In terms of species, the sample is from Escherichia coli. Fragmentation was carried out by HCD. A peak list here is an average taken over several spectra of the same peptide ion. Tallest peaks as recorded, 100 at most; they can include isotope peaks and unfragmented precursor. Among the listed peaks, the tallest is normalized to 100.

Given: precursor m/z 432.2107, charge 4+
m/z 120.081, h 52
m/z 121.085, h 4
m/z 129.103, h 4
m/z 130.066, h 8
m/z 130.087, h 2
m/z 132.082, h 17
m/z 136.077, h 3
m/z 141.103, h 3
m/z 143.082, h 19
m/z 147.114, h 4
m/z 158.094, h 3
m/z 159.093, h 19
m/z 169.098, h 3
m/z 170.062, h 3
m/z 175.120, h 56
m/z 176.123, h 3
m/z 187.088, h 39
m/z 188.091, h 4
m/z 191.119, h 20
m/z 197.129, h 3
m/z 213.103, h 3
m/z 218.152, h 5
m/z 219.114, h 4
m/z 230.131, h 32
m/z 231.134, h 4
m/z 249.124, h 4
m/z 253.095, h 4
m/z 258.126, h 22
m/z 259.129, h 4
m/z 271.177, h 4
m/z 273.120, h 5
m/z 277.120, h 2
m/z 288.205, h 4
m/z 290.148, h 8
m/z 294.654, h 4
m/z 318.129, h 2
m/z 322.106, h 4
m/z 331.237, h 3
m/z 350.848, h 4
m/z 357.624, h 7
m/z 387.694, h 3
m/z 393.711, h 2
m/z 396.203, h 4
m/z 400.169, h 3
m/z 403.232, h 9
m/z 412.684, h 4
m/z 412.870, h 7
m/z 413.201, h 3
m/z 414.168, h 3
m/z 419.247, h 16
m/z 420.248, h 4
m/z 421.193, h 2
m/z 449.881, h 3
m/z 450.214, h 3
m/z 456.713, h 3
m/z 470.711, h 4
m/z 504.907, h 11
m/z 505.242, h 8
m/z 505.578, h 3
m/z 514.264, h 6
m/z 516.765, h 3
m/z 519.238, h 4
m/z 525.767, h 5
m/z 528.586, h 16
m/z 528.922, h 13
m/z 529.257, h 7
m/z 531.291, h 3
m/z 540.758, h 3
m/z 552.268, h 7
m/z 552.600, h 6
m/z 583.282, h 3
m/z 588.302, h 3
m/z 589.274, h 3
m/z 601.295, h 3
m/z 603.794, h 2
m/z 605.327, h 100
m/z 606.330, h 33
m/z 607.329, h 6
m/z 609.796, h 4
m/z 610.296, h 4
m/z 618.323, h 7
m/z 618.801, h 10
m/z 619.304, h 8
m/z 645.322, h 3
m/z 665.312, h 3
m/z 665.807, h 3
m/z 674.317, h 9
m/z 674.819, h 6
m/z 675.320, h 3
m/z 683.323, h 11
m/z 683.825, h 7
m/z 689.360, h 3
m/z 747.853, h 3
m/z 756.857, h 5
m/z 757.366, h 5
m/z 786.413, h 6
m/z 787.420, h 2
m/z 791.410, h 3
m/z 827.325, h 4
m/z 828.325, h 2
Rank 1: AAAFEGELIPASQIDR + a potassium ion in place of a proton (+37.956 Da) (site open) (99%)
From protein: Large ribosomal subunit protein uL10 (rplJ, P0A7J3)
Protein positions: 110-125
Peak identities:
- imm F, 120.081
- imm F 13C, 121.085
- b2, 143.082
- y1-NH3, 158.094
- y1, 175.120
- y1 13C, 176.123
- y2-NH3, 273.120
- y2, 290.148
- y7++, 393.711
- y3, 403.232
- y4-NH3, 514.264
- y4, 531.291
- y5-NH3, 601.295
- y11-H2O++, 609.796
- y11-H2O++ 13C, 610.296
- y5, 618.323
- y11++, 618.801
- y11++ 13C, 619.304
- y12-H2O++, 674.317
- y12-H2O++ 13C, 674.819
- y12-H2O++ 13C2, 675.320
- y12++, 683.323
- y12++ 13C, 683.825
- y6, 689.360
- y13-H2O++, 747.853
- y13++, 756.857
- y13++ 13C, 757.366
- y7, 786.413
- y7 13C, 787.420
- b8, 827.325
- b8 13C, 828.325